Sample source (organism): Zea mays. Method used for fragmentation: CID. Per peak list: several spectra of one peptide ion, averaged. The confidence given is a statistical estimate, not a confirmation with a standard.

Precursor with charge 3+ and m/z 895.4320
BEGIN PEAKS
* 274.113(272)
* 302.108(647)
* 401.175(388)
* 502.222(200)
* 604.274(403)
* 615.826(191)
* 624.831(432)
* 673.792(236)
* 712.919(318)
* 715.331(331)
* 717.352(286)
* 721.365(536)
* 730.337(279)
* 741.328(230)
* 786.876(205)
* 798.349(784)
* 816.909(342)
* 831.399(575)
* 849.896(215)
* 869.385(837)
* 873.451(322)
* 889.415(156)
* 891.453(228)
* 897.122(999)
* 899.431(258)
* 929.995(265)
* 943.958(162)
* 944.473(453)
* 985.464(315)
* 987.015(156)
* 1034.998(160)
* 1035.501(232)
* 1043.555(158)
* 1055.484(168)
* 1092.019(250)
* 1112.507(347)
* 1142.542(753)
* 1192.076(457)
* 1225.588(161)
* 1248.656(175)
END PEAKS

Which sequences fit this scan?
DWVTNVETTHYILGSVAGPHPYPM - confident, 99%

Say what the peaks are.
274.113 -> a2, 302.108 -> b2, 401.175 -> b3, 502.222 -> b4, 673.792 -> b11^2, 715.331 -> b6, 730.337 -> b12^2, 741.328 -> y6, 786.876 -> b13^2, 798.349 -> y7, 849.896 -> b15-H2O^2, 869.385 -> y8, 889.415 -> parent-H2O^3, 899.431 -> b16-H2O^2, 943.958 -> b17^2, 985.464 -> y18^2, 1034.998 -> y19^2, 1035.501 -> y19^2 M+1, 1055.484 -> y10, 1092.019 -> y20^2, 1112.507 -> y11, 1142.542 -> y21^2, 1192.076 -> y22^2, 1225.588 -> y12

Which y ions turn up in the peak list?
y6, y7, y8, y10, y11, y12, y18, y19, y20, y21 and y22.

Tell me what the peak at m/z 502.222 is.
Peak at m/z 502.222, assigned b4: the first 4 residues (DWVT), charge 1+.

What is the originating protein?
Tryptophan synthase beta chain 2, chloroplastic (TSB2, P43284), residues 227 to 250 (shared; other genes: 1).